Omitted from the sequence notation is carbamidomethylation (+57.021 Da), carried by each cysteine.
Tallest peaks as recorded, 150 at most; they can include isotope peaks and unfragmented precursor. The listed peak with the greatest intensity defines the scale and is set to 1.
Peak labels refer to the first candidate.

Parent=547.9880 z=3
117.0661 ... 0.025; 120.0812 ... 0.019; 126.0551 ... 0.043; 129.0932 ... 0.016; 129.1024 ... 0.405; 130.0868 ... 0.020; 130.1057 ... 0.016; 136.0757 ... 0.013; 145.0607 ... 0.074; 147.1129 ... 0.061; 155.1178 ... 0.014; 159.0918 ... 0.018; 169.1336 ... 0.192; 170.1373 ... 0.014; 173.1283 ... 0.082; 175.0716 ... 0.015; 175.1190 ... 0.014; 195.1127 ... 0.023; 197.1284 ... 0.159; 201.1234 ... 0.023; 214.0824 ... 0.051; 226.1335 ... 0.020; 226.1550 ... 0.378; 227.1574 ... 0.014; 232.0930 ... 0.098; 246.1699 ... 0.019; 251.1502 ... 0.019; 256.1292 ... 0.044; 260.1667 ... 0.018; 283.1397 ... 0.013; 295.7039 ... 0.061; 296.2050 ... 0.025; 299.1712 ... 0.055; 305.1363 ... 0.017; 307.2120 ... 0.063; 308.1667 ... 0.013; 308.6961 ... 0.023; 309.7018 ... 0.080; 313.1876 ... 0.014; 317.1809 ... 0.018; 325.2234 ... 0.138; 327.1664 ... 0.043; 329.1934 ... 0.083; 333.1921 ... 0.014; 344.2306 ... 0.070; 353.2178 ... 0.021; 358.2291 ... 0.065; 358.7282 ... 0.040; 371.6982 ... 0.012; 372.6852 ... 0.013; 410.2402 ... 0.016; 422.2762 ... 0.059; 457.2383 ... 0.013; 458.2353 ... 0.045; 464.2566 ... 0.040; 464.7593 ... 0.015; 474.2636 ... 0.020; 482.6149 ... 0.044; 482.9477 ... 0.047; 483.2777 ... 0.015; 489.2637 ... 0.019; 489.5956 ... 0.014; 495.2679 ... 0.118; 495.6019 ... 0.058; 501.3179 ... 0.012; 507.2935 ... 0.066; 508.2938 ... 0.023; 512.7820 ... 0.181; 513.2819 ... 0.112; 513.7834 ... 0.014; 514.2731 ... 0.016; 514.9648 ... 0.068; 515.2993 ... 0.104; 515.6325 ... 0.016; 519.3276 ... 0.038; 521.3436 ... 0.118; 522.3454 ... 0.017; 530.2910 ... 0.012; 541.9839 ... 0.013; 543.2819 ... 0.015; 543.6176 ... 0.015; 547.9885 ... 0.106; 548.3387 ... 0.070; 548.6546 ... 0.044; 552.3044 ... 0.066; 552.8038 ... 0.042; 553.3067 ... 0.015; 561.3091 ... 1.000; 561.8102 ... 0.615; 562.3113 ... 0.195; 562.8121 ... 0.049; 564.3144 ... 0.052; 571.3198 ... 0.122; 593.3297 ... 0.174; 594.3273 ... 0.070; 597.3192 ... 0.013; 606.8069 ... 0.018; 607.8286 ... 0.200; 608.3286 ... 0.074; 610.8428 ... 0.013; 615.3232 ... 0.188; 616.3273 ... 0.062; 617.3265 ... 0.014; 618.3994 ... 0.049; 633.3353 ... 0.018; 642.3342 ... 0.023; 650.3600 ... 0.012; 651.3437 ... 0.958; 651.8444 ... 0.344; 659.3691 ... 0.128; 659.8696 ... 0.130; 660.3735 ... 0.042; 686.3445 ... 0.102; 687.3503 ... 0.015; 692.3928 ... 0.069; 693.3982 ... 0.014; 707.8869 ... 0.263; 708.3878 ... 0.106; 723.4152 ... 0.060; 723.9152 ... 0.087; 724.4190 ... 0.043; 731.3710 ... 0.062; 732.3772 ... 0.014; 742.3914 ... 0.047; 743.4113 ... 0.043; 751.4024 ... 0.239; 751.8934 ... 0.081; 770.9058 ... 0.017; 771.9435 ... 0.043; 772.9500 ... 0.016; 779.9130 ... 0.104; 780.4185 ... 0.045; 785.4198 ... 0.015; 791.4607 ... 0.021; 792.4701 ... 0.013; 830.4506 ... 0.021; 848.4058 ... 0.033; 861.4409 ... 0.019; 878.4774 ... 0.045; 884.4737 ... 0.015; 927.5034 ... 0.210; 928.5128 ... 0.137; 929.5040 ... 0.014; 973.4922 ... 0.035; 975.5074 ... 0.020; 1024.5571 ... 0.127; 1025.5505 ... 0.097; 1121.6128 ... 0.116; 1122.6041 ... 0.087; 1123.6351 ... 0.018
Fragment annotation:
129.1024	y1-H2O
130.0868	y1-NH3
130.1057	y1-H2O M+1
147.1129	y1
159.0918	Imm-W
169.1336	a2
170.1373	a2 M+1
197.1284	b2
283.1397	int. PNA
307.2120	b3-H2O
308.1667	y5^2
309.7018	b6^2
313.1876	int. PSK
325.2234	b3
333.1921	y2
358.2291	b7^2
358.7282	b7^2 M+1
410.2402	int. PPSK
422.2762	b4
464.2566	y8^2
464.7593	y8^2 M+1
482.6149	y13^3
482.9477	y13^3 M+1
483.2777	y13^3 M+2
507.2935	int. PPPSK
508.2938	int. PPPSK M+1
512.7820	y9^2
513.2819	y9^2 M+1
513.7834	y9^2 M+2
514.9648	y14^3
515.2993	y14^3 M+1
515.6325	y14^3 M+2
519.3276	int. PKPVP
521.3436	b5
522.3454	b5 M+1
541.9839	precursor-H2O^3
547.9885	precursor^3
552.3044	y10-H2O^2
552.8038	y10-H2O^2 M+1
553.3067	y10-H2O^2 M+2
561.3091	y10^2
561.8102	y10^2 M+1
562.3113	y10^2 M+2
562.8121	y10^2 M+3
610.8428	y11^2
615.3232	y5
616.3273	y5 M+1
617.3265	y5 M+2
618.3994	b6
650.3600	y12-H2O^2
659.3691	y12^2
659.8696	y12^2 M+1
660.3735	y12^2 M+2
723.4152	y13^2
723.9152	y13^2 M+1
724.4190	y13^2 M+2
771.9435	y14^2
830.4506	y7
927.5034	y8
928.5128	y8 M+1
1024.5571	y9
1121.6128	y10
Top hit: VPKPVPPPSKPNAWK
Confidence in the match: very strong
Modified residues: none | Formula: C79H124N20O18 | Calculated mass: 1640.9402 Da | Intensity explained: 51% | Backbone bonds with an ion: 11 of 14 | Protein match: Vasculin-like protein 1 (GPBP1L1, Q9HC44) | Precursor neutral mass: 1640.942 Da

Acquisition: Derived from Homo sapiens. Acquired with HCD fragmentation.